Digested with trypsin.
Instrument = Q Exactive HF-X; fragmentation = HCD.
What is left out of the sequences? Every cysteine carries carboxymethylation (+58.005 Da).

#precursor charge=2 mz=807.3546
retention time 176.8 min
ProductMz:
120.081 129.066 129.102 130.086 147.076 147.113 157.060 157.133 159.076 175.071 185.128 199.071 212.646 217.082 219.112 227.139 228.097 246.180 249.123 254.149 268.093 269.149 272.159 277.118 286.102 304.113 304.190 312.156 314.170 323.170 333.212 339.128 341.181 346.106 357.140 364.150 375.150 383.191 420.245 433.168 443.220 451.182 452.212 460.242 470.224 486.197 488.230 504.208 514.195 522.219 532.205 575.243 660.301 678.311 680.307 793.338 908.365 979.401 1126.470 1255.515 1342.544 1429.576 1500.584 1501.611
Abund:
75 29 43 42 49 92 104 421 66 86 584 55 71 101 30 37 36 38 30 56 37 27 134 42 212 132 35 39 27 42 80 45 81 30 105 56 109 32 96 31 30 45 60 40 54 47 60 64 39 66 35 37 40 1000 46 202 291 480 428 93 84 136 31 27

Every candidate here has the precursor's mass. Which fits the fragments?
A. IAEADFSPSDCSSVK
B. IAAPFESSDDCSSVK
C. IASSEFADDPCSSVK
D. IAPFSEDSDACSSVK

The answer is C. Matched ions (b and y): 7 for A, 6 for B, 15 for C and 6 for D.

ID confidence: 99%
Fragment annotation: y1 +K 147.113; y2 +V 246.180; y3 +S 333.212; y4 +S 420.245; y6 +PC 678.311; y7 +D 793.338; y8 +D 908.365; y9 +A 979.401; y10 +F 1126.470; y11 +E 1255.515; y12 +S 1342.544; y13 +S 1429.576; b2 +IA 185.128; b3 +S 272.159; b5 +SE 488.230; y1-H2O 129.102; y1-NH3 130.086; y6-H2O 660.301; b3-H2O 254.149; b4-H2O 341.181; b5-H2O 470.224; a2 157.133; a5 460.242; internal SS-CO 147.076; internal SS-H2O 157.060; internal AS 159.076; internal SS 175.071; internal SE-H2O 199.071; internal SE 217.082; internal FA 219.112; internal EF-CO 249.123; internal EF 277.118; internal SSE-H2O 286.102; internal SSE 304.113; internal PCS 346.106; internal SEF 364.150; internal ASSE 375.150; internal SSEF 451.182; internal PCSSV 532.205; Imm-F 120.081